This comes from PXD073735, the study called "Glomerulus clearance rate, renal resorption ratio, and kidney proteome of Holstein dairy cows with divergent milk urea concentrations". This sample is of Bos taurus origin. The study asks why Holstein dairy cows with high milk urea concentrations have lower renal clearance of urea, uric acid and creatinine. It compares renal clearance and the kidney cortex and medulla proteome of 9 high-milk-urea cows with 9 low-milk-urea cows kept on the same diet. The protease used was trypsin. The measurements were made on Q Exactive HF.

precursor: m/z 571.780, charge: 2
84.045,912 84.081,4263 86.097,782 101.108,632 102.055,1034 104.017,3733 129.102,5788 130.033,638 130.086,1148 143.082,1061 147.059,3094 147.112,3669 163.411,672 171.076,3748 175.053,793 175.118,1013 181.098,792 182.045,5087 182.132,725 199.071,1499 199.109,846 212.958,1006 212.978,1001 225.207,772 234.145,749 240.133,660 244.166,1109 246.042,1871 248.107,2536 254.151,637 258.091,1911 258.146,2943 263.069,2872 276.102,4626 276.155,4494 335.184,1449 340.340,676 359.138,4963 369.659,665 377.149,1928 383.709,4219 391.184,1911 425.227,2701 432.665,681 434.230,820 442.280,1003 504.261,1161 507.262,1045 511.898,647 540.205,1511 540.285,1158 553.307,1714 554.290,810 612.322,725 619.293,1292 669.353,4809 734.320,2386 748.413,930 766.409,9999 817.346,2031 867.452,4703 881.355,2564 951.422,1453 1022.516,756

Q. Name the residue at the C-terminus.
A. It is lysine (K).

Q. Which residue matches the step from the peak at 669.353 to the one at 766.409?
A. It works out to 97.056, which fits proline (P) (residue mass 97.053).

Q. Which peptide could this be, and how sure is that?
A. C(pam)TTPPPSSGPK, 0.99

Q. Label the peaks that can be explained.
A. imm. K-NH3 = 84.081; imm. K = 101.108; y1-H2O = 129.102; y1-NH3 = 130.086; a1 = 147.059; y1 = 147.112; int TP-H2O = 181.098; int TP = 199.109; y2 = 244.166; a2 = 248.107; b2-H2O = 258.091; b2 = 276.102; y7++ = 335.184; b3-H2O = 359.138; b3 = 377.149; y8++ = 383.709; y9-H2O++ = 425.227; y9++ = 434.230; y6-H2O = 554.290; y7 = 669.353; y8-H2O = 748.413; y8 = 766.409; y9 = 867.452

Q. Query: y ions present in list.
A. y1, y2, y7, y8 and y9.

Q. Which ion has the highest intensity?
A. Peak at m/z 766.409, assigned y8: the last 8 residues (PPPSSGPK), charge 1+.

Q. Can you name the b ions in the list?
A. b2 and b3.